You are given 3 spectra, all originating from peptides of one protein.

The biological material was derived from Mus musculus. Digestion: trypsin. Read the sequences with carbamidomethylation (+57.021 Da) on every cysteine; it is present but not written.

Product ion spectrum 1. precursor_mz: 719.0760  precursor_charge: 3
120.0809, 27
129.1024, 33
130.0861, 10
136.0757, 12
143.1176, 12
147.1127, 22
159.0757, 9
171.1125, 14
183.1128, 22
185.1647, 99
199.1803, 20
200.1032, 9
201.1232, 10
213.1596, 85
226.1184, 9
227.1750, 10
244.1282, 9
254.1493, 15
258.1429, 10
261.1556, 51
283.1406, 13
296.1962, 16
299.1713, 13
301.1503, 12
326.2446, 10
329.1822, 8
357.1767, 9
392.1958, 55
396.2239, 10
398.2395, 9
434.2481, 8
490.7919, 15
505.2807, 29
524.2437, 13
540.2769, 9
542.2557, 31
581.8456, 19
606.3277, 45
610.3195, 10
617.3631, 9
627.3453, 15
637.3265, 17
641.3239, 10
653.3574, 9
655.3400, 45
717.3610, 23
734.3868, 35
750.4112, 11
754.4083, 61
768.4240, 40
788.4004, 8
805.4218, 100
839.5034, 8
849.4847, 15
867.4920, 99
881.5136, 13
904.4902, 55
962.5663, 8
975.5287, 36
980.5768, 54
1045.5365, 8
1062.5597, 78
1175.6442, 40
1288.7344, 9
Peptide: LVIGGAGGELIISAVAQTIMNK
Confidence: 99%
Assignments: 129.1024 (y1-H2O) | 130.0861 (y1-NH3) | 143.1176 (IG-CO internal) | 147.1127 (y1) | 159.0757 (SA internal) | 171.1125 (IG internal) | 183.1128 (IS-H2O internal) | 185.1647 (a2) | 199.1803 (LI-CO internal) | 200.1032 (AQ internal) | 201.1232 (IS internal) | 213.1596 (b2) | 227.1750 (LI internal) | 244.1282 (y2-NH3) | 258.1429 (SAV internal) | 261.1556 (y2) | 283.1406 (AQT-H2O internal) | 299.1713 (VAQ internal) | 301.1503 (AQT internal) | 326.2446 (b3) | 329.1822 (SAVA internal) | 357.1767 (GGEL internal) | 392.1958 (y3) | 505.2807 (y4) | 606.3277 (y5) | 717.3610 (y6-NH3) | 734.3868 (y6) | 754.4083 (b9) | 788.4004 (y7-NH3) | 805.4218 (y7) | 839.5034 (a10) | 849.4847 (b10-H2O) | 867.4920 (b10) | 904.4902 (y8) | 962.5663 (b11-H2O) | 975.5287 (y9) | 980.5768 (b11) | 1045.5365 (y10-NH3) | 1062.5597 (y10) | 1175.6442 (y11) | 1288.7344 (y12)

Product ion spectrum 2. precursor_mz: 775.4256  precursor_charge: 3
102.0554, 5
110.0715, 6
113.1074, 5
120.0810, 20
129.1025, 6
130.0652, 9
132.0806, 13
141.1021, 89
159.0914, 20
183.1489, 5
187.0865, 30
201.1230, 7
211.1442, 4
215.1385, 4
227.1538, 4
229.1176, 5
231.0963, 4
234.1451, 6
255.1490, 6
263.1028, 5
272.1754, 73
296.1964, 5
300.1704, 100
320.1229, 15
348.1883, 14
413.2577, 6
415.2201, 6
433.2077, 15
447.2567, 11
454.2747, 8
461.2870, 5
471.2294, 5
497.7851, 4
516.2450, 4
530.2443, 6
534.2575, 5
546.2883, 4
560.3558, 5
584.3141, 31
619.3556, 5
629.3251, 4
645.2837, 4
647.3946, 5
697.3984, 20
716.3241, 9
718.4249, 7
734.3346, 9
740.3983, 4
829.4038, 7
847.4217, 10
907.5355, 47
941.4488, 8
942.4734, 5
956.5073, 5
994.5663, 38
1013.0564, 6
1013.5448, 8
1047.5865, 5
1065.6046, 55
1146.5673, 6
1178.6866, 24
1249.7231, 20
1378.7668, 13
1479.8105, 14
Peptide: LWLGFDLTEAIASPILHVNSK
Confidence: 99%
Assignments: 102.0554 (Imm-E) | 110.0715 (Imm-H) | 120.0810 (Imm-F) | 129.1025 (y1-H2O) | 159.0914 (Imm-W) | 183.1489 (PI-CO internal) | 201.1230 (DL-CO internal) | 211.1442 (PI internal) | 215.1385 (LT internal) | 229.1176 (DL internal) | 231.0963 (TE internal) | 234.1451 (y2) | 263.1028 (FD internal) | 272.1754 (a2) | 300.1704 (b2) | 320.1229 (GFD internal) | 348.1883 (y3) | 413.2577 (b3) | 415.2201 (LTEA internal) | 433.2077 (LGFD internal) | 447.2567 (y4) | 454.2747 (y8^2+) | 461.2870 (PILH internal) | 497.7851 (y9^2+) | 560.3558 (PILHV internal) | 584.3141 (y5) | 697.3984 (y6) | 907.5355 (y8) | 956.5073 (y18^2+) | 994.5663 (y9) | 1013.0564 (y19^2+) | 1047.5865 (y10-H2O) | 1065.6046 (y10) | 1146.5673 (b10) | 1178.6866 (y11) | 1249.7231 (y12) | 1378.7668 (y13) | 1479.8105 (y14)

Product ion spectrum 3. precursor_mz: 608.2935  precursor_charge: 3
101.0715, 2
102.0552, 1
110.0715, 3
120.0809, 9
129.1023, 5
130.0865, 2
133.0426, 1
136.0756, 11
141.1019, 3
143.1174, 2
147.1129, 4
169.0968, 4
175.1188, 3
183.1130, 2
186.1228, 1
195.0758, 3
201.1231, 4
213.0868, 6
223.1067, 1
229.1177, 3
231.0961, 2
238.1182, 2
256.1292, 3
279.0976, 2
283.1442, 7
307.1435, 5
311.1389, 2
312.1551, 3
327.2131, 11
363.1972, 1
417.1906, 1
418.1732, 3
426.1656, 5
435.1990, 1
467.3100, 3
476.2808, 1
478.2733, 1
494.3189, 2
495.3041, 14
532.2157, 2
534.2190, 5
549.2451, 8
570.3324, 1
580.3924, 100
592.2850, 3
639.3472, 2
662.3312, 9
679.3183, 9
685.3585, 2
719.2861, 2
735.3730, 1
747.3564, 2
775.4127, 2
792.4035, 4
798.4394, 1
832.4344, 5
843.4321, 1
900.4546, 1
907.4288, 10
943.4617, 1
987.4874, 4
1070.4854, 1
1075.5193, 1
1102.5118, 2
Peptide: ETVPASYDQGLLNQCK
Confidence: 99%
Assignments: 101.0715 (Imm-Q) | 102.0552 (a1) | 129.1023 (y1-H2O) | 130.0865 (y1-NH3) | 133.0426 (Imm-C(cam)) | 136.0756 (Imm-Y) | 147.1129 (y1) | 213.0868 (b2-H2O) | 231.0961 (b2) | 238.1182 (PAS-H2O internal) | 256.1292 (PAS internal) | 307.1435 (y2) | 312.1551 (b3-H2O) | 417.1906 (y3-H2O) | 418.1732 (y3-NH3) | 435.1990 (y3) | 532.2157 (y4-NH3) | 534.2190 (PASYD internal) | 549.2451 (y4) | 662.3312 (y5) | 747.3564 (y13^2+) | 775.4127 (y6) | 832.4344 (y7) | 943.4617 (y8-NH3) | 1075.5193 (y9)
Probable co-eluting peptide: FYDISSGCIR (2+), giving 175.1188 (y1) | 311.1389 (b2) | 426.1656 (b3) | 592.2850 (y5) | 679.3183 (y6) | 792.4035 (y7) | 907.4288 (y8)

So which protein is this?
Glutathione hydrolase 5 proenzyme (Ggt5, Q9Z2A9).

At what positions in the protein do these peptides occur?
ETVPASYDQGLLNQCK (111-126), LVIGGAGGELIISAVAQTIMNK (470-491), LWLGFDLTEAIASPILHVNSK (492-512).

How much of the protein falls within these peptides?
Together they cover 59 out of 573 residues (10%).